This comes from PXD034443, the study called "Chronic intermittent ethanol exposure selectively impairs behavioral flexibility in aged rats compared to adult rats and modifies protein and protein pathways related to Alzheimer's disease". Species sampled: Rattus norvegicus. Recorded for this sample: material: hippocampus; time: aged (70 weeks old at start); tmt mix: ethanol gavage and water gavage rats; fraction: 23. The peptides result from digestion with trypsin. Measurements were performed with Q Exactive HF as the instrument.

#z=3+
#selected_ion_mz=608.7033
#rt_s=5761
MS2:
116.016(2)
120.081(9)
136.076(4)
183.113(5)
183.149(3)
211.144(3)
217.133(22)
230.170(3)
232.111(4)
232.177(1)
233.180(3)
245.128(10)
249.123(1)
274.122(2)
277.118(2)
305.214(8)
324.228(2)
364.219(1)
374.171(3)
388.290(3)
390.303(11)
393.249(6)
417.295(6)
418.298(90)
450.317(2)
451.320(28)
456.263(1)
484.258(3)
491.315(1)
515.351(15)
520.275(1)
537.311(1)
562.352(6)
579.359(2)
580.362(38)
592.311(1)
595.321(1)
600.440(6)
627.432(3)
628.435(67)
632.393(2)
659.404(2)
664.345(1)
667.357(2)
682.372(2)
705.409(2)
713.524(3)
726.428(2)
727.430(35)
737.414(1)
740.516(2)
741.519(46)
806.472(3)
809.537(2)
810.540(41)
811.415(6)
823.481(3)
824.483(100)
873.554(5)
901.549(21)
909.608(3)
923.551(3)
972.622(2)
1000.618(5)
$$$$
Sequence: (tmtpro)-IPLLC(cam)VPFEK(tmtpro) - confident, 99%
Modified residues: a TMTpro tag on the N-terminus, carbamidomethylation on C5 and a TMTpro tag on K10
Molecular formula: C74[13C]14H144N14[15N]4O20S
Calculated mass: 1823.0876 Da
Precursor error: +0.3 ppm
Matched intensity: 82%
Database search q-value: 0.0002
Assigned peaks:
451.320 y1+
580.362 y2+
727.430 y3+
364.219 y3++
824.483 y4+
923.551 y5+
418.298 b1+
515.351 b2+
628.435 b3+
741.519 b4+
901.549 b5+
1000.618 b6+
562.352 y2-H2O+
806.472 y4-H2O+
390.303 a1+
600.440 a3+
713.524 a4+
873.554 a5+
972.622 a6+
183.149 int(PL-CO)
211.144 int(PL)
217.133 int(PF-CO)
245.128 int(PF)
249.123 int(FE-CO)
274.122 int(LC(cam))
277.118 int(FE)
324.228 int(PLL)
374.171 int(PFE)
484.258 int(PLLC(cam))
120.081 immonium F
305.214 intact tag